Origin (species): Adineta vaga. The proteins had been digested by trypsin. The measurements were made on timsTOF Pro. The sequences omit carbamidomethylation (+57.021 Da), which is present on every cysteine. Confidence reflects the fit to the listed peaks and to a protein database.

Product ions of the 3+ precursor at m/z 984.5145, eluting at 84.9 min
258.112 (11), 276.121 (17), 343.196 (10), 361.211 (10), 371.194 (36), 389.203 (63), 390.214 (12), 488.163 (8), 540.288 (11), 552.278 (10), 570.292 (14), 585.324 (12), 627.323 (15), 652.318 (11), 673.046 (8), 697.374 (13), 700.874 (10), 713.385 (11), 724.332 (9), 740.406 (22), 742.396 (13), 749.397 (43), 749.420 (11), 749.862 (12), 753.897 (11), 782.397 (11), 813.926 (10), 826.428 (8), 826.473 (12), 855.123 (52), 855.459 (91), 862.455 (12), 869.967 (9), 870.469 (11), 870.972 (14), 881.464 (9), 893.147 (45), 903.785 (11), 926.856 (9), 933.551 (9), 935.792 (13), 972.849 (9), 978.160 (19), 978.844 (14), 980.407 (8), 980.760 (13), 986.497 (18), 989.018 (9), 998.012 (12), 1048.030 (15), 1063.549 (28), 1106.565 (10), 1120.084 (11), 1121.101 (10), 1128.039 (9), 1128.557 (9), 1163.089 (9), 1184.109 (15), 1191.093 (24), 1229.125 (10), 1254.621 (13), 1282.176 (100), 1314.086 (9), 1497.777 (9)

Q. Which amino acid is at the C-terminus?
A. R (arginine).

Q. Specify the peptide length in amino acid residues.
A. 25 residues long.

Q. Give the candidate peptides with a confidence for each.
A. SSTLPVQLMQQLQPQLQYQLSEHVR
Assignment confidence: 0.99

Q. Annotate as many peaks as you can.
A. 540.288 [y4]; 627.323 [y5 +S]; 740.406 [y6 +L]; 700.874 [y11^2+]; 1497.777 [y12 +P]; 749.397 [y12^2+]; 869.967 [y14^2+ +LQ]; 998.012 [y16^2+ +QQ]; 1063.549 [y17^2+ +M]; 1120.084 [y18^2+ +L]; 1184.109 [y19^2+ +Q]; 1282.176 [y21^2+ +PV]; 276.121 [b3 +SST]; 389.203 [b4 +L]; 585.324 [b6 +PV]; 713.385 [b7 +Q]; 826.473 [b8 +L]; 989.018 [y16-H2O^2+]; 258.112 [b3-H2O]; 371.194 [b4-H2O]; 361.211 [a4]; 978.844 [parent-NH3^3+]; 697.374 [PVQLMQ internal]; 870.469 [y14^2+ isotope]; 870.972 [y14^2+ 2nd isotope]

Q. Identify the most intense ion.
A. Assignment for m/z 1282.176: y21^2+, i.e. the last 21 residues (PVQLMQQLQPQLQYQLSEHVR), charge 2+.

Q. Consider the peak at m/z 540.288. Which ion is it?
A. At m/z 540.288: y4, corresponding to the last 4 residues (EHVR), charge 1+.